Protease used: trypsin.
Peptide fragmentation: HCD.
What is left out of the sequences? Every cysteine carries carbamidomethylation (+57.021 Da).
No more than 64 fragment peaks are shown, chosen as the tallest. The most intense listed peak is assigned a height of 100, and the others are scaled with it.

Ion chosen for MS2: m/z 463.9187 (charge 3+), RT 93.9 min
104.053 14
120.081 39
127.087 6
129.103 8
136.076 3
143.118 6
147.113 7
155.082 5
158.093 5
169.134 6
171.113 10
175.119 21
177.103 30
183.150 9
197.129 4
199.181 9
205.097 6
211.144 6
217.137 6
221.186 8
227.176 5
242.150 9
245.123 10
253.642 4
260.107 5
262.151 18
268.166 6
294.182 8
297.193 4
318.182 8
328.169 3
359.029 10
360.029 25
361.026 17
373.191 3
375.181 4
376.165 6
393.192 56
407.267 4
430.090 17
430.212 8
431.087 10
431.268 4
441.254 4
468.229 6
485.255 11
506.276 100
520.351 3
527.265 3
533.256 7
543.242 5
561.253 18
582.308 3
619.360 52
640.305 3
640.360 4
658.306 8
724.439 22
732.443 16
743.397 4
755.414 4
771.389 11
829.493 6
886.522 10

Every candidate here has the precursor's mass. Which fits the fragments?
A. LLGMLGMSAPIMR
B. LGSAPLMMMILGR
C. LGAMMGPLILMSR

It's C: LGAMMGPLILMSR.

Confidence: 99%
Interpreted peaks:
m/z 175.119: y(1)
m/z 262.151: y(2)
m/z 393.192: y(3)
m/z 506.276: y(4)
m/z 253.642: y(4)^2
m/z 619.360: y(5)
m/z 732.443: y(6)
m/z 829.493: y(7)
m/z 886.522: y(8)
m/z 171.113: b(2)
m/z 242.150: b(3)
m/z 373.191: b(4)
m/z 561.253: b(6)
m/z 658.306: b(7)
m/z 771.389: b(8)
m/z 158.093: y(1)-NH3
m/z 245.123: y(2)-NH3
m/z 375.181: y(3)-H2O
m/z 376.165: y(3)-NH3
m/z 543.242: b(6)-H2O
m/z 143.118: a(2)
m/z 533.256: a(6)
m/z 743.397: a(8)
m/z 127.087: internal-GP-CO
m/z 155.082: internal-GP
m/z 183.150: internal-PL-CO
m/z 199.181: internal-LI-CO
m/z 211.144: internal-PL
m/z 227.176: internal-LI
m/z 260.107: internal-GAM
m/z 268.166: internal-GPL
m/z 104.053: imm(M)